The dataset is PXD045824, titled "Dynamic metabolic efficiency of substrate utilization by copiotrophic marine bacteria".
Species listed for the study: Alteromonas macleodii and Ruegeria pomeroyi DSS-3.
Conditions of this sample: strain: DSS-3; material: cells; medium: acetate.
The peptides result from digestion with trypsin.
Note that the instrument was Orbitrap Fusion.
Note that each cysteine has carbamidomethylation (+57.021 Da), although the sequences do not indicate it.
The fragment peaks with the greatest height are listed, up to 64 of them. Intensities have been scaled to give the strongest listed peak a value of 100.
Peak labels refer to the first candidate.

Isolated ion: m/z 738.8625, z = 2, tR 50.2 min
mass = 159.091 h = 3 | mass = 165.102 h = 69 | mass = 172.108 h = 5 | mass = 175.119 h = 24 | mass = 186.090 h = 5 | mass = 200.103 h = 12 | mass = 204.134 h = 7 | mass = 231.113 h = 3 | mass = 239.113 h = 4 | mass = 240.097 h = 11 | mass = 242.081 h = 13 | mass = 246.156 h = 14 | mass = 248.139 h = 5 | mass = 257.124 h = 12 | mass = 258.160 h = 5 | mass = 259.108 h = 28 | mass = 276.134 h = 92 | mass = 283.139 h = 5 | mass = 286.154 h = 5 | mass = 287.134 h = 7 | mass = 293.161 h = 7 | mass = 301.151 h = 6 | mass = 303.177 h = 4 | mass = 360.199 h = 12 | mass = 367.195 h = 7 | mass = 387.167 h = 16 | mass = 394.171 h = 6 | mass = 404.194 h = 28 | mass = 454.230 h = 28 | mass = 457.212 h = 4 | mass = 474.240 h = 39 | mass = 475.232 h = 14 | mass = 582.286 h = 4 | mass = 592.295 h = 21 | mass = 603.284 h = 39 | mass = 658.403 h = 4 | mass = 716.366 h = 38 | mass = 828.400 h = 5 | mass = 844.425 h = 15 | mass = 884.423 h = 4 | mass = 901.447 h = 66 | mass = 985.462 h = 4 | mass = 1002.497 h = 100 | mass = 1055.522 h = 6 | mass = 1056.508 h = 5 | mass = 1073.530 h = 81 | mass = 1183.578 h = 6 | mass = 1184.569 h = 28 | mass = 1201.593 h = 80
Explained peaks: y9 1002.497, b2 276.134, y10 1073.530, y11 1201.593, y8 901.447, y5 603.284, y4 474.240, y6 716.366, y11-NH3 1184.569, b2-NH3 259.108, b3 404.194, y1 175.119, y11-H2O²⁺ 592.295, b3-NH3 387.167, y7 844.425, y2 246.156, b4 475.232, internal-QA 200.103, y3 360.199, internal-QQ 257.124, internal-TGQ 287.134, y11-H2O 1183.578, y10-H2O 1055.522, internal-QAT 301.151, y10-NH3 1056.508, internal-QA-CO 172.108, internal-QAT-H2O 283.139, a2 248.139, y8-NH3 884.423, b9-H2O 985.462
Putative peptide: FQQATGQLENNAR
Reliability: confident, 99%
PTMs: none
Precursor mass error: -0.9 ppm
Share of listed intensity explained: 81%
Bond coverage: 11 of 12
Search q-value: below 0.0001
Protein's organism: Ruegeria pomeroyi
Measured neutral mass: 1475.710 Da
Order not shown by the fragments: F1-Q2